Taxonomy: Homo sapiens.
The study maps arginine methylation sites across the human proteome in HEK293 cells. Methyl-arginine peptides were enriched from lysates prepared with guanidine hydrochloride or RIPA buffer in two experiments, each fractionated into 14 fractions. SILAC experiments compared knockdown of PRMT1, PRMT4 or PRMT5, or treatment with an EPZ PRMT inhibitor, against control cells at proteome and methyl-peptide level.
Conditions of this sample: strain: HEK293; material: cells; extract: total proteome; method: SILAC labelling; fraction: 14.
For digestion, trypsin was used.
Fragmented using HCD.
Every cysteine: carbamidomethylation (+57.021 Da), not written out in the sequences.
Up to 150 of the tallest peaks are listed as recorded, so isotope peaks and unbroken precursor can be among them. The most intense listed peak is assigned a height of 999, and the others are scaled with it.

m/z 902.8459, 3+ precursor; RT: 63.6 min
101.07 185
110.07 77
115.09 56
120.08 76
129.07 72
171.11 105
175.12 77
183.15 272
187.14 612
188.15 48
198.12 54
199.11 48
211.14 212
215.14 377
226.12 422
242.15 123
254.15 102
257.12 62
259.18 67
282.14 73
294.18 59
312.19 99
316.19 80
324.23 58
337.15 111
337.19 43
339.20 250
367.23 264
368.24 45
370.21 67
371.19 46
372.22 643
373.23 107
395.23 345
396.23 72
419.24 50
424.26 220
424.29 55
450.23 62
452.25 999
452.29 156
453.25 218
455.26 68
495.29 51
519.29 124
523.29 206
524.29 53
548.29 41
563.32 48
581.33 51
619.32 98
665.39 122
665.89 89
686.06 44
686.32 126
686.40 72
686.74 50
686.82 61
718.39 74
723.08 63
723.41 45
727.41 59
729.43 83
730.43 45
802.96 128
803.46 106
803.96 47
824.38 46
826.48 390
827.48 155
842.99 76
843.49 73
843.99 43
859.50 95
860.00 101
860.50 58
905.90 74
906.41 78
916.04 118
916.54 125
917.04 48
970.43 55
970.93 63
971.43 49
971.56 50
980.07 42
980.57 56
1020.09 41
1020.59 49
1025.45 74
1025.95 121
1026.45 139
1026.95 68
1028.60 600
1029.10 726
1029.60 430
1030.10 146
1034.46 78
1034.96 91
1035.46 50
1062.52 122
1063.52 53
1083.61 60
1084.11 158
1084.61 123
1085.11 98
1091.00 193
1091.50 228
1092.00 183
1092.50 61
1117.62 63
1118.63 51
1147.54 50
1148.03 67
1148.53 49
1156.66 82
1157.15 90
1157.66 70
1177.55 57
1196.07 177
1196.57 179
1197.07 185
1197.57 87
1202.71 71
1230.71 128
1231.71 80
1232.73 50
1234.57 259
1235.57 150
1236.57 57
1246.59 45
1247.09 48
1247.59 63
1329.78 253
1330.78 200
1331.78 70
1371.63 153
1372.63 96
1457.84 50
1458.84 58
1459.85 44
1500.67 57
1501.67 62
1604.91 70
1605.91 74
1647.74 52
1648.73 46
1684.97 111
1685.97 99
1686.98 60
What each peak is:
- 452.25: b5
- 1029.10: y17^2+ isotope
- 372.22: y3
- 1028.60: y17^2+
- 1029.60: y17^2+ 2nd isotope
- 226.12: int QP
- 826.48: y7
- 395.23: b4
- 183.15: int IP-CO
- 367.23: a4
- 1329.78: y11
- 339.20: int PQL
- 424.26: a5
- 453.25: b5 isotope
- 211.14: int IP
- 523.29: b6
- 1330.78: y11 isotope
- 101.07: imm Q
- 1084.11: y18-NH3^2+
- 452.29: int PQLI
- 827.48: y7 isotope
- 1030.10: y17^2+ 3rd isotope
- 802.96: y13^2+
- 916.54: y15^2+ isotope
- 519.29: y4
- 1084.61: y18-NH3^2+ isotope
- 242.15: int QL
- 665.39: y11^2+
- 916.04: y15^2+
- 373.23: y3 isotope
- 803.46: y13^2+ isotope
- 171.11: int GI
- 254.15: a3
- 860.00: y14^2+ isotope
- 1085.11: y18-NH3^2+ 2nd isotope
- 859.50: y14^2+
- 1157.15: y20^2+ isotope
- 665.89: y11^2+ isotope
- 729.43: y6
- 1156.66: y20^2+
- 110.07: imm H
- 120.08: imm F
- 1605.91: y13 isotope
- 282.14: b3
- 129.07: int GA
- 396.23: b4 isotope
- 1331.78: y11 2nd isotope
- 1604.91: y13
- 1157.66: y20^2+ 2nd isotope
- 455.26: int PPLF
- 370.21: int LGAQ
- 257.12: int GAQ
- 727.41: int PQLIFQ
- 1458.84: y12 isotope
- 860.50: y14^2+ 2nd isotope
- 980.57: y16^2+ isotope
- 198.12: int QP-CO
- 524.29: b6 isotope
- 495.29: a6
- 971.56: y16-NH3^2+
- 1457.84: y12
- 1020.59: y17-NH3^2+ isotope
- 917.04: y15^2+ 2nd isotope
- 803.96: y13^2+ 2nd isotope
- 368.24: a4 isotope
- 730.43: y6 isotope
- 1459.85: y12 2nd isotope
- 980.07: y16^2+
- 1020.09: y17-NH3^2+
Leading candidate: (pyro)-QGILGAQPQLIFQPHRIPPLFPQK
Probability correct: 99%
Next best: n/a
Mods: cyclisation to pyroglutamate on the N-terminus
Elemental formula: C129H200N34O30
Error: -0.4 ppm
Intensity explained: 60%
Source protein: Cell cycle and apoptosis regulator protein 2 (CCAR2, Q8N163)
Protein's organism: Homo sapiens
Order not shown by the fragments: Q1-I3, P14-I17, P19-L20, P22-K24